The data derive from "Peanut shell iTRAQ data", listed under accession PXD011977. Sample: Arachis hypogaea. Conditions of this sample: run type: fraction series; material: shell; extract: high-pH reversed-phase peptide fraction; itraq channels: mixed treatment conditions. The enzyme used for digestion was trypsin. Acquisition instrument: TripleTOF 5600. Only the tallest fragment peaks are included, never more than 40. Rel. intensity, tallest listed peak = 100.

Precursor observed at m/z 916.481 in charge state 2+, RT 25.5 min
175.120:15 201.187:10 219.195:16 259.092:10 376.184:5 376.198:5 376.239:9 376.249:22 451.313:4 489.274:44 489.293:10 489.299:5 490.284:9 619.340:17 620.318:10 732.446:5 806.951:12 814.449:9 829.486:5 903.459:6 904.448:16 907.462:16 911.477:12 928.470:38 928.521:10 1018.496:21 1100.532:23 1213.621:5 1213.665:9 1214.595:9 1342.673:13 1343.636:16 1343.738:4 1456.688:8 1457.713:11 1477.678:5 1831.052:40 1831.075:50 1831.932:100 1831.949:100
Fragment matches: y1 (175.120), y3 (376.198), y4 (489.274), y7 (814.449), y8 (928.470), y10 (1100.532), y11 (1213.621), y12 (1342.673), y13 (1456.688), b1 (376.249), b2 (490.284), b3 (619.340), b7 (1018.496), p-H2O^2 (907.462), p (1831.949)
Interpretation: (+304.21)-ANEIGDNPLDLSNR [99%]
Mods: an iTRAQ 8-plex tag on the N-terminus
Share of listed intensity explained: 47%
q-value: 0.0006